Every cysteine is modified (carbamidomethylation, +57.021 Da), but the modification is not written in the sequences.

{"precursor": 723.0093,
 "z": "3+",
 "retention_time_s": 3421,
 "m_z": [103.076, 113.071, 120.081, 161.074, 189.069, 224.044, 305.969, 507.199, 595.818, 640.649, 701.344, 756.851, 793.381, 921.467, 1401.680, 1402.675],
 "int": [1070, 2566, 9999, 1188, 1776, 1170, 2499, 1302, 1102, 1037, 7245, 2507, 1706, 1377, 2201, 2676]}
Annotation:
120.081,F immonium
701.344,y12++
1402.675,y12 M+1
756.851,y13-H2O++
1401.680,y12
189.069,b2
793.381,y7
921.467,y8
161.074,a2
Call: GMFTSIEPGYYKDGEFGIR
P(correct): 60%

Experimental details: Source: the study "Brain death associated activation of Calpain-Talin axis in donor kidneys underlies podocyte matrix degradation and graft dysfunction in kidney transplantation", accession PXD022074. In terms of species, the sample is from Homo sapiens. The digestion used trypsin. Instrument for these spectra: Q Exactive HF.